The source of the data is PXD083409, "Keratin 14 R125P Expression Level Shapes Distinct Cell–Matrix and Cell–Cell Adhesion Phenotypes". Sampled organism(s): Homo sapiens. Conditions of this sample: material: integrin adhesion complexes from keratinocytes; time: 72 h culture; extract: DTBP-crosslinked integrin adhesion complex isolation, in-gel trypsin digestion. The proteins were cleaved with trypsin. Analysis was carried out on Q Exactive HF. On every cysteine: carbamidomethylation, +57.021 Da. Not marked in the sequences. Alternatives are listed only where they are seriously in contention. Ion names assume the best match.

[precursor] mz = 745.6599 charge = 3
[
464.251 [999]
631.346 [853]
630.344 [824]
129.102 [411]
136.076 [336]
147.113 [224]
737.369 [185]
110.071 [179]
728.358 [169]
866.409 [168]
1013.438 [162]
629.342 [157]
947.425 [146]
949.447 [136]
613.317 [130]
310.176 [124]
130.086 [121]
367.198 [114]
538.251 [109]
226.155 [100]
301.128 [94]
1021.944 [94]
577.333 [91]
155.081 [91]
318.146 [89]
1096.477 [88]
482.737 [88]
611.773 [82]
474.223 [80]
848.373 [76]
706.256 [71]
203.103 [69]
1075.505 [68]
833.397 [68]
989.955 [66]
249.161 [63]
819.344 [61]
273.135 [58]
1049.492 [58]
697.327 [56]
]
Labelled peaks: 147.113 -> y1 +K; 310.176 -> y2 +Y; 367.198 -> y3 +G; 464.251 -> y4 +P; 577.333 -> y5 +L; 737.369 -> y6 +C; 866.409 -> y7 +E; 1013.438 -> y8 +M[Oxidation]; 226.155 -> b2 +KP; 613.317 -> b5 +SYH; 833.397 -> b7 +GY; 947.425 -> b8 +N; 474.223 -> b8^2+; 1075.505 -> b9 +Q; 538.251 -> b9^2+; 611.773 -> b10^2+ +M[Oxidation]; 129.102 -> y1-H2O; 130.086 -> y1-NH3; 949.447 -> y8-CH4SO; 1096.477 -> y9-CH4SO; 155.081 -> internal-PG; 273.135 -> internal-YH-CO; 301.128 -> internal-YH; 318.146 -> internal-PGY; 110.071 -> imm H; 136.076 -> imm Y
Sequences that fit:
#1 KPSYHGYNQM[Oxidation]M[Oxidation]ECLPGYK (0.99)
Mods: oxidation on M10 and oxidation on M11
Formula: C97H143N25O30S3
Error: -0.7 ppm
Matched intensity: 62%
Cleavages seen: 13 of 17
Source protein: Latent-transforming growth factor beta-binding protein 1 (LTBP1, Q14766)
Protein positions: 600-617
Taxon: Homo sapiens
Stretches of unproven order: K1-P2, S3-H5, G6-Y7